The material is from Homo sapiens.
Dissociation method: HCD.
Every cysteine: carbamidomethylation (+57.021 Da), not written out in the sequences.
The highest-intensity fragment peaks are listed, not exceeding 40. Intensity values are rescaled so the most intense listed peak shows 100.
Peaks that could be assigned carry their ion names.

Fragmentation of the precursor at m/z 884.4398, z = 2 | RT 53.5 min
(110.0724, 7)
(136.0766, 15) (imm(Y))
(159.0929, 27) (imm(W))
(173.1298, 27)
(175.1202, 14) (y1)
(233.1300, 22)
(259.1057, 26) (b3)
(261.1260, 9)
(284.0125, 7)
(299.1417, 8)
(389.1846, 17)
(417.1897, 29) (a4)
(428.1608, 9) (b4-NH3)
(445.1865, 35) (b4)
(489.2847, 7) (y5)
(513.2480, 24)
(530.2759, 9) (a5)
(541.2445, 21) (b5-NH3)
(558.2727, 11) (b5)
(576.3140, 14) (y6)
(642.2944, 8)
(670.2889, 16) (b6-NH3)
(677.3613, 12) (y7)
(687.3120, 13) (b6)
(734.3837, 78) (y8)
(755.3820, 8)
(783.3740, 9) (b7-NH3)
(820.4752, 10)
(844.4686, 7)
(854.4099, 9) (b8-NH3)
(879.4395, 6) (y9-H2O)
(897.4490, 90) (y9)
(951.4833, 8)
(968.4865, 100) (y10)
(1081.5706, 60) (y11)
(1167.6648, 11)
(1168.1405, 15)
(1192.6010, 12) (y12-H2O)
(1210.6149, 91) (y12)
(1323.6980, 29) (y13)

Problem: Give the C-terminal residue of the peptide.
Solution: The residue is arginine (R).

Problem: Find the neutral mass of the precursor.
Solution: 1766.865 Da, i.e. (m/z − 1.00728) × 2.

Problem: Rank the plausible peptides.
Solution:
#1 SGNWIEIAYGTSSGAVR: 99%

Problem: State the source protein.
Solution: BTB/POZ domain-containing protein KCTD3 (KCTD3, Q9Y597), residues 382 to 398.

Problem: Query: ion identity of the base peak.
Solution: The annotation at m/z 968.4865 is y10, which stands for the last 10 residues (AYGTSSGAVR), charge 1+.

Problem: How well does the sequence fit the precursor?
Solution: m/z (calc) = 884.4367; error = +3.6 ppm.

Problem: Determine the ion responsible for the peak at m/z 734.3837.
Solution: At m/z 734.3837: y8, corresponding to the last 8 residues (GTSSGAVR), charge 1+.